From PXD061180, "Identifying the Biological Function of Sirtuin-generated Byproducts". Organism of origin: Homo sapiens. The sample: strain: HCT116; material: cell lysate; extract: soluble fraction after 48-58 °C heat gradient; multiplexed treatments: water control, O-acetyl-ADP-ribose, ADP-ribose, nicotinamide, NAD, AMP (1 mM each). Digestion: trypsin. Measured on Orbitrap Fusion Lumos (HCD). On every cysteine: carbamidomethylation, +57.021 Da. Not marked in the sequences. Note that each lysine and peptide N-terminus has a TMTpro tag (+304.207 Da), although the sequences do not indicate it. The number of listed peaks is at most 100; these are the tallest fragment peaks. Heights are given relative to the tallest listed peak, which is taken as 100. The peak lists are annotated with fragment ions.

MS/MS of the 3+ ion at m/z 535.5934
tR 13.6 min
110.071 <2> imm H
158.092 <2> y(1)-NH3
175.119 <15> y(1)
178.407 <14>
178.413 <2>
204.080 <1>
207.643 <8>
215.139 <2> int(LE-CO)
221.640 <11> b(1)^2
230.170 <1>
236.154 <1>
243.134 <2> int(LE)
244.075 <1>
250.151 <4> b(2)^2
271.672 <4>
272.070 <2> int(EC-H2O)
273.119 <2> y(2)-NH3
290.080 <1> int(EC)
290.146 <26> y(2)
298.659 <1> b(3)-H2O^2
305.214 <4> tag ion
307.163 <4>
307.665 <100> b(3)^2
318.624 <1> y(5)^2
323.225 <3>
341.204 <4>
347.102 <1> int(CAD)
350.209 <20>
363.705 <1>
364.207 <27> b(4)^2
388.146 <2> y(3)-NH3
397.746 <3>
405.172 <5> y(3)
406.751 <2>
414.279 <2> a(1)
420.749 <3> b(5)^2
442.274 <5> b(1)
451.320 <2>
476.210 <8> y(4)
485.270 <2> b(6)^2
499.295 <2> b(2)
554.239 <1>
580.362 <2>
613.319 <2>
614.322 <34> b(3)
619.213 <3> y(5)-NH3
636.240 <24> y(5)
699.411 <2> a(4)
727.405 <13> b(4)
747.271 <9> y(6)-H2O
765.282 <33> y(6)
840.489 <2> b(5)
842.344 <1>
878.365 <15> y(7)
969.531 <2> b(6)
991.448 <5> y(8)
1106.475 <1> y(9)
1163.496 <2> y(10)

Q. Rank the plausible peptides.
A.
* HGDLLECADDR	0.99

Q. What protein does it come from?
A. Albumin (ALB, P02768), residues 271 to 281; it is shared, with other genes numbering 1.

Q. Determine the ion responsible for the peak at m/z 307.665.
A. The ion b(3)^2 gives the peak at m/z 307.665; it corresponds to the first 3 residues (HGD), charge 2+.